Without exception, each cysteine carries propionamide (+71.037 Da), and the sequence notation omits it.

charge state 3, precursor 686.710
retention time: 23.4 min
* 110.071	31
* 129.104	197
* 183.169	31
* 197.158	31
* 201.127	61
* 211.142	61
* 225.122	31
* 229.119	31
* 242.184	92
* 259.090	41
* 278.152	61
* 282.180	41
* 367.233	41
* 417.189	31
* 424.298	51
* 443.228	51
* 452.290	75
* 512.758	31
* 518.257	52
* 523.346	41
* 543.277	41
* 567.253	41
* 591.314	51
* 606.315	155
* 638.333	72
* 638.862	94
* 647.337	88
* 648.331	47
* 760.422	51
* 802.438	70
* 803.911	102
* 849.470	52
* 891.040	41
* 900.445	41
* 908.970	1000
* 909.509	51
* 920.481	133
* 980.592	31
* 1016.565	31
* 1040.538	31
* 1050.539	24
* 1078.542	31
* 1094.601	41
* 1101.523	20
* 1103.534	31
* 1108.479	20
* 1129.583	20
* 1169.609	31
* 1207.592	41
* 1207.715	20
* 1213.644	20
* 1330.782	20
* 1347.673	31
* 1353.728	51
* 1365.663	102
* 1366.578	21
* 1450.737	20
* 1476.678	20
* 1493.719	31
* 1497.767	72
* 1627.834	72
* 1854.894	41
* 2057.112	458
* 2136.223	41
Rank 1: IKPLLQSAETEKELAEMK, 90%
PTMs: none | Molecular formula: C90H156N22O30S | Monoisotopic mass: 2057.1078 Da | Explained intensity: 45% | Precursor neutral mass: 2057.108 Da | Order not shown by the fragments: I1-K2, P3-L4, S7-A8, T10-E13, L14-E16, M17-K18
Matched peaks:
* 110.071	31 (?)
* 129.104	197 (y1-H2O)
* 183.169	31 (?)
* 197.158	31 (?)
* 201.127	61 (?)
* 211.142	61 (?)
* 225.122	31 (?)
* 229.119	31 (?)
* 242.184	92 (b2)
* 259.090	41 (?)
* 278.152	61 (y2)
* 282.180	41 (?)
* 367.233	41 (?)
* 417.189	31 (?)
* 424.298	51 (?)
* 443.228	51 (?)
* 452.290	75 (int. PLLQ)
* 512.758	31 (?)
* 518.257	52 (?)
* 523.346	41 (?)
* 543.277	41 (?)
* 567.253	41 (?)
* 591.314	51 (y5)
* 606.315	155 (y16³⁺)
* 638.333	72 (?)
* 638.862	94 (?)
* 647.337	88 (?)
* 648.331	47 (?)
* 760.422	51 (?)
* 802.438	70 (?)
* 803.911	102 (y14²⁺)
* 849.470	52 (?)
* 891.040	41 (?)
* 900.445	41 (y16-NH3²⁺)
* 908.970	1000 (y16²⁺)
* 909.509	51 (?)
* 920.481	133 (?)
* 980.592	31 (b9)
* 1016.565	31 (?)
* 1040.538	31 (?)
* 1050.539	24 (?)
* 1078.542	31 (y9)
* 1094.601	41 (?)
* 1101.523	20 (?)
* 1103.534	31 (?)
* 1108.479	20 (?)
* 1129.583	20 (?)
* 1169.609	31 (?)
* 1207.592	41 (y10)
* 1207.715	20 (?)
* 1213.644	20 (?)
* 1330.782	20 (?)
* 1347.673	31 (y12-H2O)
* 1353.728	51 (?)
* 1365.663	102 (y12)
* 1366.578	21 (?)
* 1450.737	20 (?)
* 1476.678	20 (y13-NH3)
* 1493.719	31 (y13)
* 1497.767	72 (?)
* 1627.834	72 (?)
* 1854.894	41 (?)
* 2057.112	458 (?)
* 2136.223	41 (?)

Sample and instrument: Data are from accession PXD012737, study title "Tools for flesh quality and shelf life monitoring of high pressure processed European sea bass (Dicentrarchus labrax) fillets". Species sampled: Dicentrarchus labrax. The study tests how high pressure processing (600 MPa, 25 °C, 5 min) affects the quality and shelf life of European sea bass fillets stored at 2 °C, compared with unprocessed control fillets. Label-free SWATH-MS proteomics was run on pooled myofibrillar and sarcoplasmic protein extracts from control and processed fillets after short-term and long-term storage. Conditions of this sample: run type: pooled QC. Protein digestion was performed with trypsin. The peptides were measured on TripleTOF 5600.